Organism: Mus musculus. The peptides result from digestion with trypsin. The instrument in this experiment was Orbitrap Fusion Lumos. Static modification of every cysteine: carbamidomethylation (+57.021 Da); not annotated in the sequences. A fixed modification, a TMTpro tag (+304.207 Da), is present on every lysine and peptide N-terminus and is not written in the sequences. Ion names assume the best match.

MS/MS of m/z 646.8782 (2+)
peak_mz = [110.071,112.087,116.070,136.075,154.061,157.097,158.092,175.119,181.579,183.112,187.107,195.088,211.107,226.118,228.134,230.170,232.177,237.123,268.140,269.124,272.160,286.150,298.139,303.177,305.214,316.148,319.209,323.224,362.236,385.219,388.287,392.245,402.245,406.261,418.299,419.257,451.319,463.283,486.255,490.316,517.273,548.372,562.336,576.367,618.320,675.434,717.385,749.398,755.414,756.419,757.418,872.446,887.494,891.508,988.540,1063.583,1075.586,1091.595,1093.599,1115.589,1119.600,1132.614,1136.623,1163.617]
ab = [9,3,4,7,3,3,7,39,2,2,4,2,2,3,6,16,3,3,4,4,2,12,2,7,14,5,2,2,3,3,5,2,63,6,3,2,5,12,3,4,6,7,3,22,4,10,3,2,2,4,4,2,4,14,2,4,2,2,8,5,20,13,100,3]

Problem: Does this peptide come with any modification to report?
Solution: None.

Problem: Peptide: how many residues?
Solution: Number of residues: 9.

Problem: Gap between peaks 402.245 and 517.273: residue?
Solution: Observed 115.028, residue mass 115.027, matched to aspartate (D).

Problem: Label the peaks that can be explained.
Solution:
m/z 175.119: y1 +R
m/z 303.177: y2 +Q
m/z 402.245: y3 +V
m/z 517.273: y4 +D
m/z 618.320: y5 +T
m/z 717.385: y6 +V
m/z 887.494: y8 +GL
m/z 406.261: b1 +T
m/z 463.283: b2 +G
m/z 576.367: b3 +L
m/z 675.434: b4 +V
m/z 891.508: b6 +TD
m/z 158.092: y1-NH3
m/z 286.150: y2-NH3
m/z 385.219: y3-NH3
m/z 548.372: a3
m/z 228.134: int. VQ
m/z 298.139: int. VTD-H2O
m/z 316.148: int. VTD
m/z 112.087: R-NH3 immonium
m/z 305.214: tag ion

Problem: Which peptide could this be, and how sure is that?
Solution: TGLVTDVQR
P(correct): 0.99
Alternative assignments: -

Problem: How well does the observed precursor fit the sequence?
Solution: The theoretical m/z is 646.8783, which gives an error of -0.2 ppm.

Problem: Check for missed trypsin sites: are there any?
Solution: Missed cleavages: none.

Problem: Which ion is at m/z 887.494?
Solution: m/z 887.494 is due to y8, that is, the last 8 residues (GLVTDVQR), charge 1+.

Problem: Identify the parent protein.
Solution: BUD13 homolog (Bud13, Q8R149), residues 447 to 455.